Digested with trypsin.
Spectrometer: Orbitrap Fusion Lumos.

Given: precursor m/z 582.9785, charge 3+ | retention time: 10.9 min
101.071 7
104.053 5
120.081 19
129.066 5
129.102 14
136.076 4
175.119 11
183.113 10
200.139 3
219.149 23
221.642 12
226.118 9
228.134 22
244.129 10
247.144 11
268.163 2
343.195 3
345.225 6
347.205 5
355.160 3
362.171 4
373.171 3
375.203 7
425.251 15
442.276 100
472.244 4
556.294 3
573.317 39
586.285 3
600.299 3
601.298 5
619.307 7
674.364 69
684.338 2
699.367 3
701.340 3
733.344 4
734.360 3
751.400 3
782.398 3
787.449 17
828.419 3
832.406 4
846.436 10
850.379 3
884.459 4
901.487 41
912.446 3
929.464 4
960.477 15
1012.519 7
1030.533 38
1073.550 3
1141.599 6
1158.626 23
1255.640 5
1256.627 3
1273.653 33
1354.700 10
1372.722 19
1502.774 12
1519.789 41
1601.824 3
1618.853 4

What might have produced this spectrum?
GAVFVDKENLTMPGLR 99%

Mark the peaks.
101.071  a2
104.053  imm M
120.081  imm F
129.066  b2
175.119  y1
200.139  a3
219.149  VF-CO internal
221.642  y4++
228.134  b3
244.129  DK internal
247.144  VF internal
268.163  PGL internal
343.195  VDK internal
345.225  y3
347.205  a4
355.160  DKE-H2O internal
362.171  FVD internal
373.171  DKE internal
375.203  b4
425.251  y4-NH3
442.276  y4
556.294  y5-NH3
573.317  y5
674.364  y6
751.400  y13-H2O++
787.449  y7
828.419  b8-H2O
846.436  b8
884.459  y8-NH3
901.487  y8
960.477  b9
1012.519  y9-H2O
1030.533  y9
1141.599  y10-NH3
1158.626  y10
1255.640  y11-H2O
1256.627  y11-NH3
1273.653  y11
1372.722  y12
1502.774  y13-NH3
1519.789  y13
1601.824  y14-NH3
1618.853  y14

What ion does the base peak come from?
The peak at m/z 442.276 belongs to y4, i.e. the last 4 residues (PGLR), charge 1+.